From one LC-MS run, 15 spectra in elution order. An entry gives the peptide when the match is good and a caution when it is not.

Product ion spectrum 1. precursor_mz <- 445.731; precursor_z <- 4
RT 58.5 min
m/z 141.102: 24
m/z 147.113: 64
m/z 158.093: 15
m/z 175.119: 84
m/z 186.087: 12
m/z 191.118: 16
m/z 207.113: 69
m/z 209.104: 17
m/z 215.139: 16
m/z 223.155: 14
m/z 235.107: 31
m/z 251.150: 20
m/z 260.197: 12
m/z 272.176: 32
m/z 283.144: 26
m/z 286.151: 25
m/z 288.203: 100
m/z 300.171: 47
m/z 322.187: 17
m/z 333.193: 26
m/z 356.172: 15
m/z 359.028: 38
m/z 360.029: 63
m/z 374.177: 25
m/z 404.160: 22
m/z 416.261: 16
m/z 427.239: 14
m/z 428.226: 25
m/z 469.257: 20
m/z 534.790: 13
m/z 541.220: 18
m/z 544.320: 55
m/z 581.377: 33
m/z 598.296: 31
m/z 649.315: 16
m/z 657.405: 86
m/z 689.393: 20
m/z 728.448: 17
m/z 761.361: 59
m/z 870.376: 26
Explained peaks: 158.093 (y(1)-NH3) | 175.119 (y(1)) | 288.203 (y(2)) | 534.790 (y(8)(2+)) | 689.393 (y(5))
Top candidate: GDNQSPIELHTK(+57.02)DIR 0.35

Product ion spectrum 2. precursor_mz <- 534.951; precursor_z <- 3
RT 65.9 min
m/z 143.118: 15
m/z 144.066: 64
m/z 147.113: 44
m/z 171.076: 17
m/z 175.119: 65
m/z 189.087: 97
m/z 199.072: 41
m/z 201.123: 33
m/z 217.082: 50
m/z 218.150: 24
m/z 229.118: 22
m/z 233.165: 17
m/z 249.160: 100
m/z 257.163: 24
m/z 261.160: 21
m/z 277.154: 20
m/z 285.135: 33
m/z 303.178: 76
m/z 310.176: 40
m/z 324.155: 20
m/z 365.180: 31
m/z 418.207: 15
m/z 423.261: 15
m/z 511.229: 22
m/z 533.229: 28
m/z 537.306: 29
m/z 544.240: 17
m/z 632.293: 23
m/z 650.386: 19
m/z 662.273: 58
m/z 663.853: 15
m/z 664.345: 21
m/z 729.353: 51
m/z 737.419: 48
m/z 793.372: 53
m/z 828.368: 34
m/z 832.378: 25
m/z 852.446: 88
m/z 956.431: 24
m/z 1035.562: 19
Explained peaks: 147.113 (y(1)) | 201.123 (y(2)-NH3) | 218.150 (y(2)) | 249.160 (a(2)) | 277.154 (b(2)) | 663.853 (y(13)(2+)) | 1035.562 (y(10))
Top candidate: IYPGHGPVIHNAEAK 0.50

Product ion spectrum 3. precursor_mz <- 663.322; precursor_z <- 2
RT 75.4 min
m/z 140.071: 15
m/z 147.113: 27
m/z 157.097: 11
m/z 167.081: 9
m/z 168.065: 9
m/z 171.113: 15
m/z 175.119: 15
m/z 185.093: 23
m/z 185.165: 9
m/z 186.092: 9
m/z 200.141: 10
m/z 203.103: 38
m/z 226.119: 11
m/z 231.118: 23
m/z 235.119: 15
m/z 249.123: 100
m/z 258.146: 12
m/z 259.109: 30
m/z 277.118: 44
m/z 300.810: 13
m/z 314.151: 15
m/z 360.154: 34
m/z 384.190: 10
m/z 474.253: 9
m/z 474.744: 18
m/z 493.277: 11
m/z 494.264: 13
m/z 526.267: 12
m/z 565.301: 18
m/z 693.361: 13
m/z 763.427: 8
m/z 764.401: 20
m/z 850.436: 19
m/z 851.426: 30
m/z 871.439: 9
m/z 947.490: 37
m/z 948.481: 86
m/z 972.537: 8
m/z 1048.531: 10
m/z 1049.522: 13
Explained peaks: 147.113 (y(1)) | 157.097 (PS-CO internal) | 167.081 (PS-H2O internal) | 185.093 (PS internal) | 249.123 (a(2)) | 258.146 (y(2)-H2O) | 259.109 (b(2)-H2O) | 277.118 (b(2)) | 360.154 (b(3)-H2O) | 384.190 (PSAQ internal) | 474.744 (y(9)(2+)) | 494.264 (y(4)) | 526.267 (PSAQAA internal) | 565.301 (y(5)) | 693.361 (y(6)) | 764.401 (y(7)) | 851.426 (y(8)) | 948.481 (y(9)) | 1049.522 (y(10))
Top candidate: EFTPSAQAAFQ(+0.98)K 0.95
Elemental formula: C60H88N14O20

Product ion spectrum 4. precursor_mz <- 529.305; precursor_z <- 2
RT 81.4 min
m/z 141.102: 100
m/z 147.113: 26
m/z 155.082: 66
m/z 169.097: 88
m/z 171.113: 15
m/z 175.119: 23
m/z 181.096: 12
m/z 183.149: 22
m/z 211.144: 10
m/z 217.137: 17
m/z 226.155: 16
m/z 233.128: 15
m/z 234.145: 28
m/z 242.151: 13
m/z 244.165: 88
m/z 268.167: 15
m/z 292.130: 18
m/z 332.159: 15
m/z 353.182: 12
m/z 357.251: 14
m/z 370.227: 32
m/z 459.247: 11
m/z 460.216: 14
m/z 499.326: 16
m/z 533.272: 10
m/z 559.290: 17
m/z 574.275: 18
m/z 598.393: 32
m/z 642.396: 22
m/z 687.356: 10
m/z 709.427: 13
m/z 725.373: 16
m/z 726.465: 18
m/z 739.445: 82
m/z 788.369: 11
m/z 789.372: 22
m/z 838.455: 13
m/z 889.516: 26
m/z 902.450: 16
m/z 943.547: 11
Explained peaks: 141.102 (a(2)) | 147.113 (y(1)) | 169.097 (b(2)) | 171.113 (VA internal) | 183.149 (LP-CO internal) | 211.144 (LP internal) | 226.155 (y(2)-H2O) | 242.151 (VAA internal) | 244.165 (y(2)) | 292.130 (YQ internal) | 332.159 (b(3)) | 357.251 (y(3)) | 460.216 (b(4)) | 499.326 (y(5)) | 559.290 (b(5)) | 598.393 (y(6)) | 709.427 (y(7)-NH3) | 889.516 (y(8))
Top candidate: (+26.02)-AAYQVAALPK 0.90

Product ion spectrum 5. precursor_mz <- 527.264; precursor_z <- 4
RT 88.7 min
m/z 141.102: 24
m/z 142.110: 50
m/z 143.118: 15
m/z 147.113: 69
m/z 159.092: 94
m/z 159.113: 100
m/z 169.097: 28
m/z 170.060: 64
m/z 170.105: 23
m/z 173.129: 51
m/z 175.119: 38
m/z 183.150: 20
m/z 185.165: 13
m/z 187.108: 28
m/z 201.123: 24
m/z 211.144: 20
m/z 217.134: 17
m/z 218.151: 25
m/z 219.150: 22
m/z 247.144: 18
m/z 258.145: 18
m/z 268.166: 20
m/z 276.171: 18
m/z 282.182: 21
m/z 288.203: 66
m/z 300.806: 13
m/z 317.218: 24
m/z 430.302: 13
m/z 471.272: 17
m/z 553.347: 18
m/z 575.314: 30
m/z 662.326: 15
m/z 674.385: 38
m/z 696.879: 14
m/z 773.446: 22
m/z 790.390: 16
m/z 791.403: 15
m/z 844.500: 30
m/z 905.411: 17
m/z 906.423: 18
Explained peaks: 147.113 (y(1)) | 159.113 (y(3)(2+)) | 201.123 (y(2)-NH3) | 218.151 (y(2)) | 276.171 (b(2)) | 317.218 (y(3)) | 553.347 (y(5)) | 906.423 (y(16)-H2O(2+))
Top candidate: FKPPM(+15.99)C(+57.02)FSLDNAQHVVAK selected as M+1 0.45

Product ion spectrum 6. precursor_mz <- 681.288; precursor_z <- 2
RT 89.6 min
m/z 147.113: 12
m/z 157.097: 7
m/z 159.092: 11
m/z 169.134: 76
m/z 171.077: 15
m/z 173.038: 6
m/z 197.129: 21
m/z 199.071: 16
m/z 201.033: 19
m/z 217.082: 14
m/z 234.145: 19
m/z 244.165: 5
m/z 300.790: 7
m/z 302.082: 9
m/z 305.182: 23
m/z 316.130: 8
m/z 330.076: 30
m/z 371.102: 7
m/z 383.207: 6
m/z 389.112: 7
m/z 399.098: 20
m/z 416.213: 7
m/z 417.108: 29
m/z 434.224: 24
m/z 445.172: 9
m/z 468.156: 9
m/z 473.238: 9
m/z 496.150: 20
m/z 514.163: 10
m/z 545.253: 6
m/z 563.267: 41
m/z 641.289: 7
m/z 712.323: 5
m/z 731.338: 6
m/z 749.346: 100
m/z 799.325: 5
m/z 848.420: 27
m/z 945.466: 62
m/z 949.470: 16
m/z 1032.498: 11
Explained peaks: 147.113 (y(1)) | 159.092 (Imm-W) | 169.134 (PV-CO internal) | 173.038 (a(2)) | 197.129 (PV internal) | 199.071 (ES-H2O internal) | 201.033 (b(2)) | 217.082 (ES internal) | 234.145 (y(2)) | 302.082 (a(3)) | 305.182 (y(3)) | 316.130 (WE internal) | 330.076 (b(3)) | 383.207 (PVW internal) | 389.112 (a(4)) | 399.098 (b(4)-H2O) | 416.213 (y(4)-H2O) | 417.108 (b(4)) | 434.224 (y(4)) | 445.172 (WEE internal) | 473.238 (y(8)(2+)) | 496.150 (b(5)-H2O) | 514.163 (b(5)) | 545.253 (y(5)-H2O) | 563.267 (y(5)) | 641.289 (PVWEE internal) | 731.338 (y(6)-H2O) | 749.346 (y(6)) | 848.420 (y(7)) | 945.466 (y(8)) | 1032.498 (y(9))
Top candidate: C(+39.99)GESPVWEEASK 0.75

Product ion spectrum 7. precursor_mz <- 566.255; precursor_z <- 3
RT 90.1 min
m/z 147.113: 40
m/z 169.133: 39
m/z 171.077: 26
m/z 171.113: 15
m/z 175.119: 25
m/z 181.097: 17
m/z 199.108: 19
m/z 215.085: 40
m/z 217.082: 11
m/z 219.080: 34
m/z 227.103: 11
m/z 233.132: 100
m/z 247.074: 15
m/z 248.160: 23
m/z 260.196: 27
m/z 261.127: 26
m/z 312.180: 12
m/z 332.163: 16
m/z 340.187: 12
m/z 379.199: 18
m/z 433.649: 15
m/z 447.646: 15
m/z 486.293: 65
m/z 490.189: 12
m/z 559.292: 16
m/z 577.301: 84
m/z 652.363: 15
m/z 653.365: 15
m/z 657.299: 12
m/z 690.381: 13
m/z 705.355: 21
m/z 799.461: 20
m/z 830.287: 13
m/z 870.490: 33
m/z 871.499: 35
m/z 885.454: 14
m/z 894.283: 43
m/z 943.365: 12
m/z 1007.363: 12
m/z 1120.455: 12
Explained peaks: 147.113 (y(1)) | 181.097 (y(3)-H2O(2+)) | 215.085 (a(2)) | 248.160 (y(2)) | 379.199 (y(3)) | 447.646 (b(7)(2+)) | 559.292 (y(5)-H2O) | 577.301 (y(5)) | 690.381 (y(6)) | 830.287 (b(7)-CH4SO) | 894.283 (b(7)) | 943.365 (b(8)-CH4SO) | 1007.363 (b(8)) | 1120.455 (b(9))
Top candidate: C(+39.99)VDDHM(+15.99)HLIPTMTK 0.35

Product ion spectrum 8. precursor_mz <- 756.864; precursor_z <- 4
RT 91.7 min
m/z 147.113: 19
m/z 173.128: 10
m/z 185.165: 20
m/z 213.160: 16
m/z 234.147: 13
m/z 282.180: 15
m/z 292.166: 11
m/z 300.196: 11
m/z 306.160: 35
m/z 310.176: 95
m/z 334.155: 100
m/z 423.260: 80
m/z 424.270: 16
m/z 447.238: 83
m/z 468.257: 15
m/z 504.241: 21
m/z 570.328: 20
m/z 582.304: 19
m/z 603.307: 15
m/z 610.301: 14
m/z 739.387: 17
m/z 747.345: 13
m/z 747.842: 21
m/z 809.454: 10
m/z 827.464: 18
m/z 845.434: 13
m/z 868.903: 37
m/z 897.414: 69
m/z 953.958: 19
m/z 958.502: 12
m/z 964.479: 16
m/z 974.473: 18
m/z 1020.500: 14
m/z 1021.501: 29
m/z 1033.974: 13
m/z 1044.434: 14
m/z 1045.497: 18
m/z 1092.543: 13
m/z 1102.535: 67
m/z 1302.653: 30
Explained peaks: 282.180 (PIA internal) | 504.241 (y(14)(3+)) | 747.345 (y(14)-NH3(2+)) | 747.842 (y(14)-NH3(2+) iso1) | 809.454 (b(9)-H2O) | 827.464 (b(9)) | 868.903 (y(16)(2+)) | 897.414 (y(17)(2+)) | 953.958 (y(18)(2+)) | 958.502 (b(10)) | 974.473 (y(9)) | 1033.974 (y(19)(2+))
Top candidate: TSGKPIAATMC(+57.02)IGPEGDLH(+57.02)GVSPGEC(+57.02)AVR 0.30

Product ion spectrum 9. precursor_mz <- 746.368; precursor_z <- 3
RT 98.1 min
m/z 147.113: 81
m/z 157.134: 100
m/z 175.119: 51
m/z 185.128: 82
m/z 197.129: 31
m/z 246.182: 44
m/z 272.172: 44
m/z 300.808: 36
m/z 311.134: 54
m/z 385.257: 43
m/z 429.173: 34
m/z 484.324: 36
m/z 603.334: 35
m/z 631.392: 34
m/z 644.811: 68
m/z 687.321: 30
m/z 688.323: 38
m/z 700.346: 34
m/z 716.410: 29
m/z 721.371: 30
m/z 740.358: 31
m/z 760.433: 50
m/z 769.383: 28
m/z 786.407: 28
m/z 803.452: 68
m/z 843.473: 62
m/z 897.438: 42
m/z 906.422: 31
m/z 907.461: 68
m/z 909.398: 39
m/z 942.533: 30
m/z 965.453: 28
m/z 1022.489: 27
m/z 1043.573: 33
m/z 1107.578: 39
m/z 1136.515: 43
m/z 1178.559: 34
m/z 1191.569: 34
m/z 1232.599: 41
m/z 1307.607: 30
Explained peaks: 175.119 (y(1)) | 272.172 (y(2)) | 385.257 (y(3)) | 484.324 (y(4)) | 631.392 (y(5)) | 740.358 (p-NH3(3+)) | 760.433 (y(6)) | 843.473 (y(7)-CH4SO) | 907.461 (y(7)) | 942.533 (y(8)-CH4SO) | 1022.489 (b(18)-H2O(2+)) | 1107.578 (y(9))
Top candidate: QSGVKEEHSFTVM(+15.99)EFVLPR selected as M+1 0.55; Q(+0.98)SGVKEEHSFTVM(+15.99)EFVLPR 0.35

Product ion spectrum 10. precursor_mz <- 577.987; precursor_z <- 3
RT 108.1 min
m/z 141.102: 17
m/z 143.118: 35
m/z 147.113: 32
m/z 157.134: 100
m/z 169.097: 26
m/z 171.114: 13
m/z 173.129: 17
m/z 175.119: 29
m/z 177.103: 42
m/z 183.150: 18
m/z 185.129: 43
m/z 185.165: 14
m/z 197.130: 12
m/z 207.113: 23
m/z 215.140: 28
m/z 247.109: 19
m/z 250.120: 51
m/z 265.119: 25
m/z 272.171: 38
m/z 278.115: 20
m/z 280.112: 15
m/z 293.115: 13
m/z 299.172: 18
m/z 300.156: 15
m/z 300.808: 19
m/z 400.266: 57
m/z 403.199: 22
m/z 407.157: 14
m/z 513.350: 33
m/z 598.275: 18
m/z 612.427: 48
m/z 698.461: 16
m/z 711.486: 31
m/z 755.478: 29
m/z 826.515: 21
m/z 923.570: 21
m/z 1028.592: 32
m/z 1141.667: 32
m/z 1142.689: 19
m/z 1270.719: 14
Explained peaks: 157.134 (a(2)) | 175.119 (y(1)) | 185.129 (b(2)) | 250.120 (NY-CO internal) | 265.119 (YE-CO internal) | 272.171 (y(2)) | 278.115 (NY internal) | 293.115 (YE internal) | 299.172 (b(3)) | 400.266 (y(3)) | 407.157 (NYE internal) | 513.350 (y(4)) | 612.427 (y(5)) | 711.486 (y(6)) | 1028.592 (y(9)) | 1141.667 (y(10)) | 1270.719 (y(11))
Top candidate: ALNYEIN(-17.03)GYVVIKPR 0.70

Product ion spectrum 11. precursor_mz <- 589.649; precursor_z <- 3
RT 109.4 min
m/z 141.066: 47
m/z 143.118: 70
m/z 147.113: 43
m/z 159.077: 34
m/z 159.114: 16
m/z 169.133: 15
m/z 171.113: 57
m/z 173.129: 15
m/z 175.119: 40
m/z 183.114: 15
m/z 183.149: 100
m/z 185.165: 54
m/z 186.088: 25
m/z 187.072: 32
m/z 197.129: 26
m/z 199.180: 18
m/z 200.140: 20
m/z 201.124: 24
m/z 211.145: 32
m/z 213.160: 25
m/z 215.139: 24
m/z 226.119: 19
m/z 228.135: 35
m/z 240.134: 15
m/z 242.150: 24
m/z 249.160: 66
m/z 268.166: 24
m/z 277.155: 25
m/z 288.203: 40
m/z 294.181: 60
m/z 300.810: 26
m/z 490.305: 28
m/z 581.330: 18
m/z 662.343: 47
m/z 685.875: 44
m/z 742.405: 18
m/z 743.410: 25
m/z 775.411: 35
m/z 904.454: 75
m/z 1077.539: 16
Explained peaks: 147.113 (y(1)) | 159.077 (a(2)) | 187.072 (b(2)) | 197.129 (y(3)(2+)) | 268.166 (PLG internal) | 277.155 (y(2)-NH3) | 294.181 (y(2)) | 490.305 (y(4)) | 581.330 (PLGLEA internal) | 685.875 (y(13)(2+)) | 742.405 (y(14)(2+)) | 743.410 (y(7))
Top candidate: ADPLGLEAEKD(-18.01)GVPVFK 0.80

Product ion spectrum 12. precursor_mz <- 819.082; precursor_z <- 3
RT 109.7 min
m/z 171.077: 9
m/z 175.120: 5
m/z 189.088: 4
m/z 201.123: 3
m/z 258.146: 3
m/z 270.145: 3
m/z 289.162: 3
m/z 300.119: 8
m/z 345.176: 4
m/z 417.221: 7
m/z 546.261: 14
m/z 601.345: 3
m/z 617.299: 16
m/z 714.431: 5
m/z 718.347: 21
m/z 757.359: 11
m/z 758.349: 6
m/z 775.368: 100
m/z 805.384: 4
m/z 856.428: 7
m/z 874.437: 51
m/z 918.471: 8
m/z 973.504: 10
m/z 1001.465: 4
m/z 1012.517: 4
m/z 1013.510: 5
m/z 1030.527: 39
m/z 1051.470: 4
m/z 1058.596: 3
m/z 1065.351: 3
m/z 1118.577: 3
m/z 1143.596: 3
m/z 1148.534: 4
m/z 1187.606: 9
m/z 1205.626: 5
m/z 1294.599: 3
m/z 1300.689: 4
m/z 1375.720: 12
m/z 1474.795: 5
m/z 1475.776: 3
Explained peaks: 171.077 (b(2)-H2O) | 175.120 (y(1)) | 189.088 (b(2)) | 201.123 (IS internal) | 258.146 (SIG internal) | 289.162 (y(2)) | 300.119 (b(3)-H2O) | 345.176 (SSIG internal) | 417.221 (y(3)) | 546.261 (y(4)) | 617.299 (y(5)) | 718.347 (y(6)) | 757.359 (y(7)-H2O) | 758.349 (y(7)-NH3) | 775.368 (y(7)) | 856.428 (y(8)-H2O) | 874.437 (y(8)) | 973.504 (y(9)) | 1012.517 (y(10)-H2O) | 1030.527 (y(10)) | 1294.599 (b(12)-H2O)
Top candidate: STEP(+15.99)C(+57.02)AHLLISSIGVVGTAEQNR 0.50; STEPC(+57.02)AH(+15.99)LLISSIGVVGTAEQNR 0.15

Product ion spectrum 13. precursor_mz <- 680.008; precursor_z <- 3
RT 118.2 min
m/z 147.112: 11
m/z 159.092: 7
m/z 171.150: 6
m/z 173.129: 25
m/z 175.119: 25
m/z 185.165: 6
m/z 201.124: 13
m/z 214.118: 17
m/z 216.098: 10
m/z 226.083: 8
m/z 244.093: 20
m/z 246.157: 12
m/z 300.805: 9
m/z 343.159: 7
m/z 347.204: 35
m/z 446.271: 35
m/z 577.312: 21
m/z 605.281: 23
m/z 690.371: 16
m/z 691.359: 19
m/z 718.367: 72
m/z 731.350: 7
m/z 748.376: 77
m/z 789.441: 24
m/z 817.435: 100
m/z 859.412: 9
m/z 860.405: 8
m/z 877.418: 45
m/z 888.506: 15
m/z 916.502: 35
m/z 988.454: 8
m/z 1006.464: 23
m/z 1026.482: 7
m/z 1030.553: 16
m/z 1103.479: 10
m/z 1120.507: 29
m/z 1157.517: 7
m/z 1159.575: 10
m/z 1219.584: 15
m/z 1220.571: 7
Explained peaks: 159.092 (Imm-W) | 173.129 (VT-CO internal) | 175.119 (y(1)) | 201.124 (VT internal) | 214.118 (VN internal) | 216.098 (NE-CO internal) | 226.083 (NE-H2O internal) | 244.093 (NE internal) | 246.157 (y(2)) | 343.159 (VNE internal) | 347.204 (y(3)) | 446.271 (y(4)) | 577.312 (y(5)) | 605.281 (b(4)) | 690.371 (a(5)) | 691.359 (y(6)) | 718.367 (b(5)) | 731.350 (y(7)-NH3) | 748.376 (y(7)) | 789.441 (a(6)) | 817.435 (b(6)) | 859.412 (y(8)-H2O) | 860.405 (y(8)-NH3) | 877.418 (y(8)) | 888.506 (a(7)) | 916.502 (b(7)) | 988.454 (y(9)-H2O) | 1006.464 (y(9)) | 1030.553 (b(8)) | 1103.479 (y(10)-NH3) | 1120.507 (y(10)) | 1159.575 (b(9)) | 1219.584 (y(11))
Top candidate: DRFWLVVNEEGNMVTAR selected as M+2 0.99
Elemental formula: C89H138N26O27S

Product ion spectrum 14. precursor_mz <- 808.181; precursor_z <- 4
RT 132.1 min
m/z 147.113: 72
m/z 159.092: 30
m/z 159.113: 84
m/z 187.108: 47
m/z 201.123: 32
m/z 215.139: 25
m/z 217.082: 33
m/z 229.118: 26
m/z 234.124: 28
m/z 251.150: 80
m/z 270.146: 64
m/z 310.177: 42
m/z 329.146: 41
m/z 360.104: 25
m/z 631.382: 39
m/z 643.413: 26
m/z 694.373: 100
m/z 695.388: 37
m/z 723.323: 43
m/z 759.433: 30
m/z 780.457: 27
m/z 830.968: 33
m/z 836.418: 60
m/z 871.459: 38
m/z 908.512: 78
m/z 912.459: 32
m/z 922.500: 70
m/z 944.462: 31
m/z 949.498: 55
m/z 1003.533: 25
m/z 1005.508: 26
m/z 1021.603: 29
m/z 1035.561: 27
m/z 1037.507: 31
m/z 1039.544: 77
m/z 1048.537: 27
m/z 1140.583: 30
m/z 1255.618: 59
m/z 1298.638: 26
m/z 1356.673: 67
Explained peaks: 147.113 (y(1)) | 201.123 (y(2)-NH3) | 251.150 (b(2)) | 360.104 (DED internal) | 643.413 (y(6)) | 723.323 (b(6)) | 780.457 (y(7)) | 830.968 (y(16)(2+)) | 836.418 (b(7)) | 949.498 (b(8)) | 1021.603 (y(10))
Top candidate: LHDEDLLLVEGM(+15.99)SVPKDEAVGALHLIQAAK selected as M+2 0.90
Elemental formula: C142H235N37O46S

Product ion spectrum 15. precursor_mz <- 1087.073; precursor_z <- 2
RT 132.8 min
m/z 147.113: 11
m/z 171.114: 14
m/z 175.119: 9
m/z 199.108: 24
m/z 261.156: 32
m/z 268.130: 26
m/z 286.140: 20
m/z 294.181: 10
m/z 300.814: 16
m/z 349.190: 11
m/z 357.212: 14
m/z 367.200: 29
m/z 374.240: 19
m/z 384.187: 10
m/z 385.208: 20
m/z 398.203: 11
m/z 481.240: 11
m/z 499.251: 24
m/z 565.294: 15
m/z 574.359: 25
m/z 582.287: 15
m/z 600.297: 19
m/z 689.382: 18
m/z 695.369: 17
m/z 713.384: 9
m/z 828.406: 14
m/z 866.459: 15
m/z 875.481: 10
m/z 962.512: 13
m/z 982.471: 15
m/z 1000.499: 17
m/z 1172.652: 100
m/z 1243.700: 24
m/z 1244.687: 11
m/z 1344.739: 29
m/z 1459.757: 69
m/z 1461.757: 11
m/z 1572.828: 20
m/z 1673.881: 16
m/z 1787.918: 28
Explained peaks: 147.113 (y(1)) | 171.114 (a(2)) | 199.108 (b(2)) | 261.156 (y(2)) | 268.130 (b(3)-H2O) | 286.140 (b(3)) | 357.212 (y(3)-NH3) | 367.200 (b(4)-H2O) | 374.240 (y(3)) | 385.208 (b(4)) | 398.203 (PSVN internal) | 481.240 (b(5)-H2O) | 499.251 (b(5)) | 574.359 (y(5)) | 582.287 (b(6)-H2O) | 600.297 (b(6)) | 689.382 (y(6)) | 695.369 (b(7)-H2O) | 713.384 (b(7)) | 828.406 (b(8)) | 875.481 (y(8)) | 962.512 (y(9)) | 982.471 (b(10)-H2O) | 1000.499 (b(10)) | 1172.652 (y(11)) | 1243.700 (y(12)) | 1344.739 (y(13)) | 1459.757 (y(14)) | 1572.828 (y(15)) | 1673.881 (y(16)) | 1787.918 (y(17))
Top candidate: TPSVNTIDTAPLSSVDSLINK selected as M+1 0.99
Elemental formula: C93H158N24O35

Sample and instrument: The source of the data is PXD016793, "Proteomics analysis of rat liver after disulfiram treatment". The sample was taken from Rattus norvegicus. Recorded for this sample: strain: Sprague-Dawley; material: liver; treatment: disulfiram; dose: 100 mg/kg body weight; medium: standard diet; time: 12 weeks. Proteolytic enzyme: trypsin. MS/MS on Q Exactive, fragmentation by HCD.